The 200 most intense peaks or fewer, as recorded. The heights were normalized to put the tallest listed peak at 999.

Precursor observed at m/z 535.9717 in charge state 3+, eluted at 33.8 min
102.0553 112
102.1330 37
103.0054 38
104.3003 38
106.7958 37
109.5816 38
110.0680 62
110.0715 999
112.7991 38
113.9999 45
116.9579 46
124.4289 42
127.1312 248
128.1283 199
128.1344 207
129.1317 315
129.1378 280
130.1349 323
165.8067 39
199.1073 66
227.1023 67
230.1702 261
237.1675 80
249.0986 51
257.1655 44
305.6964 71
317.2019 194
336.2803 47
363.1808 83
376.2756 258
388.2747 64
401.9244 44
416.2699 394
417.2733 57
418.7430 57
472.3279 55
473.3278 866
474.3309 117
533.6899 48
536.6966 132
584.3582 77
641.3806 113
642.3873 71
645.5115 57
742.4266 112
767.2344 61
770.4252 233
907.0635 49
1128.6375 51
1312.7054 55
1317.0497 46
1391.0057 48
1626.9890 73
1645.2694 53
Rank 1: [+229.1629]-SVPAGEPEHPK[+229.1629] (prob. 99%)
Modifications: a TMT 6/10/11-plex tag on the N-terminus and a TMT 6/10/11-plex tag on K11
Calculated monoisotopic mass: 1604.8928 Da
Error: +0.3 ppm
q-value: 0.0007
Source protein: Adenylate kinase 2, mitochondrial (AK2, A0A5F9DRD9)
Protein's organism: Oryctolagus cuniculus
Neutral mass: 1604.893 Da
Peptide ends: one end was not made by the enzyme
Residues the ladder does not order: P3-A4, P7-E8
Annotated peaks: Imm-E 102.0553, Imm-H 110.0715, reporter 127.1312, reporter 128.1283, reporter 128.1344, reporter 129.1317, reporter 129.1378, reporter 130.1349, internal EP-CO 199.1073, internal EP 227.1023, cleaved tag 230.1702, y2^2 237.1675, y3^2 305.6964, b1 317.2019, y1 376.2756, a2 388.2747, b2 416.2699, b2 13C 417.2733, y5^2 418.7430, y2 473.3278, y2 13C 474.3309, b4 584.3582, b5 641.3806, b5 13C 642.3873, a6 742.4266, b6 770.4252

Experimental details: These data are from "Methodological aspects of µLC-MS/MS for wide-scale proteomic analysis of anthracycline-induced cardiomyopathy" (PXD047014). The sample material stems from Oryctolagus cuniculus. The study tests whether microflow LC-MS/MS can replace nanoflow LC-MS/MS for deep TMT-based proteomics, applied to rabbit left ventricular myocardium from severe daunorubicin-induced cardiomyopathy. Three daunorubicin-treated and three saline control rabbits were TMT-labelled, pooled, and analysed after 1D or 2D (high-pH fractionation) separation. The sample: strain: New Zealand White; material: left ventricular myocardium; tmt channels: daunorubicin-treated and saline control, 3 animals each. Digestion was done with trypsin. Peptides were fragmented with HCD and the spectra were recorded on Q Exactive.